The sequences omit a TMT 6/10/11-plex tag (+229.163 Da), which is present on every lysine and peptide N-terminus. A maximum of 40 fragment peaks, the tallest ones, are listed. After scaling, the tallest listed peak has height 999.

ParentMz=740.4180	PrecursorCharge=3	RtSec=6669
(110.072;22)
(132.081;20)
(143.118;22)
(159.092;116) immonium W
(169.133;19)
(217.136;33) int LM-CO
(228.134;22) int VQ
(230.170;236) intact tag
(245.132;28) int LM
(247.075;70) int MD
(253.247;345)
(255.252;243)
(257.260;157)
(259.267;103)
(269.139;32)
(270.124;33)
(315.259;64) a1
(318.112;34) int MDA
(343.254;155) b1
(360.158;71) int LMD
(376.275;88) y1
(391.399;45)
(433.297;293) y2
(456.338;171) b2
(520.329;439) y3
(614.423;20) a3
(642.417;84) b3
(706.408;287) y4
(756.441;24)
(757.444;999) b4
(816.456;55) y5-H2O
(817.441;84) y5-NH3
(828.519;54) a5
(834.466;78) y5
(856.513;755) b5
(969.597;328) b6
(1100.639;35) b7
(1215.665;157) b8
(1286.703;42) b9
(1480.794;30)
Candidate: ILWDVLMDAVQWSGK, 0.99
Modified residues: only the fixed ones | Elemental formula: C98[13C]8H165N21[15N]2O26S | Theoretical neutral mass: 2218.2226 Da | Error: +4.3 ppm | Share of listed intensity explained: 81% | Bond coverage: 14 of 14 | From protein: W2 domain-containing protein (KIW84_033421, A0A9D4XVS8) | Organism: Pisum sativum | Measured neutral mass: 2218.232 Da | Residues whose order the peaks leave open: none

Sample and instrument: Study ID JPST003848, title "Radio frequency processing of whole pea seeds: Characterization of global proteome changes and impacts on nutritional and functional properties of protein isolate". The sample was prepared from Lathyrus oleraceus subsp. oleraceus. Sample details: material: seed protein isolate. Cleaved with trypsin. Data acquired on Q Exactive.